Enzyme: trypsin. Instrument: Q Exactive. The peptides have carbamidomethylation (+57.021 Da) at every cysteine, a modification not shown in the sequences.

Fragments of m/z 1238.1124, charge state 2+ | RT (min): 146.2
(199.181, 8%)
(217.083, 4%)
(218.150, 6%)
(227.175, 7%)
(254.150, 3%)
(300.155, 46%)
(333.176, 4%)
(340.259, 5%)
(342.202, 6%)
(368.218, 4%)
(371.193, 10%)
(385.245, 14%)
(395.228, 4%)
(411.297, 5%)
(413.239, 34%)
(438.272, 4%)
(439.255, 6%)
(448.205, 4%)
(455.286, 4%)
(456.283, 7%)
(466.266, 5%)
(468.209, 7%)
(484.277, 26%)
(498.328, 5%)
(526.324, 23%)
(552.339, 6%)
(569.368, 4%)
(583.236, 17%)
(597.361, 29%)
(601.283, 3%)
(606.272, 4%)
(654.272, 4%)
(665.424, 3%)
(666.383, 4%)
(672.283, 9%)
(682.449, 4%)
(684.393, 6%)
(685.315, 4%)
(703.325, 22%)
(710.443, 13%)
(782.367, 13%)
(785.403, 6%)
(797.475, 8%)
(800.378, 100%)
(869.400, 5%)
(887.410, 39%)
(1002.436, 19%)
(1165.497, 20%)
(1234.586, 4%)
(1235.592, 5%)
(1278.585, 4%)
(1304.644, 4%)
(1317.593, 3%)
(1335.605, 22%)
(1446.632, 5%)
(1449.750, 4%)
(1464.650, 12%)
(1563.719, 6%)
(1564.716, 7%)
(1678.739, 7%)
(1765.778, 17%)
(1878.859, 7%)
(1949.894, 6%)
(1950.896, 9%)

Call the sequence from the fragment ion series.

A neutral mass of 2474.210 Da follows from the precursor at m/z 1238.1124 with charge 2+.

y ladder, starting at 19.018 for water plus a proton, read from the C-terminus:
y2 218.150: +199.132 = possibly A + K
y3 333.176: +115.026 = D
y4 448.205: +115.029 = D
y6 606.272: +158.067 = possibly A + S, or G + T
y7 703.325: +97.053 = P
y8 800.378: +97.053 = P
y9 887.410: +87.032 = S
y10 1002.436: +115.026 = D
y11 1165.497: +163.061 = Y
y12 1278.585: +113.088 = L/I
y13 1335.605: +57.020 = G
y14 1464.650: +129.045 = E
y15 1563.719: +99.069 = V
y16 1678.739: +115.020 = D
y17 1765.778: +87.039 = S
y18 1878.859: +113.081 = L/I
y19 1949.894: +71.035 = A
Between the last y ion and the whole peptide (MH+): 525.32 = an unresolved gap

b ladder from the N-terminus, baseline proton = 1.007:
b 300.155: +299.148 = possibly L/I + W
b 413.239: +113.084 = L/I
b 526.324: +113.085 = L/I
b 597.361: +71.037 = A
b 710.443: +113.082 = L/I
b 797.475: +87.032 = S

These steps get as far as {299.148}LLALSDVEGLYDSPP{158.067}DD{199.132}, leaving the gaps open. Each L may be isoleucine.

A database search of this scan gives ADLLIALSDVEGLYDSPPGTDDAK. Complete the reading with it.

Gap 299.148 -> ADL (299.148)
Gap 158.067 -> GT (158.069)
Gap 199.132 -> AK (199.132)
Its calculated mass is 2474.206 Da, and the precursor gives 2474.210.

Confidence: 99%
Fragment annotation: 218.150 -> y2 | 333.176 -> y3 | 448.205 -> y4 | 606.272 -> y6 | 703.325 -> y7 | 800.378 -> y8 | 887.410 -> y9 | 1002.436 -> y10 | 1165.497 -> y11 | 1278.585 -> y12 | 1335.605 -> y13 | 1464.650 -> y14 | 1563.719 -> y15 | 782.367 -> y15++ | 1678.739 -> y16 | 1765.778 -> y17 | 1878.859 -> y18 | 1949.894 -> y19 | 300.155 -> b3 | 413.239 -> b4 | 526.324 -> b5 | 597.361 -> b6 | 710.443 -> b7 | 797.475 -> b8 | 685.315 -> y7-H2O | 869.400 -> y9-H2O | 1317.593 -> y13-H2O | 1446.632 -> y14-H2O | 395.228 -> b4-H2O | 385.245 -> a4 | 498.328 -> a5 | 569.368 -> a6 | 682.449 -> a7 | 199.181 -> internal LL-CO | 217.083 -> internal TD | 227.175 -> internal LL | 340.259 -> internal LLI | 342.202 -> internal DLL | 411.297 -> internal LLIA | 455.286 -> internal DLLI | 468.209 -> internal PPGTD | 583.236 -> internal PPGTDD | 1564.716 -> y15 M+1 | 1950.896 -> y19 M+1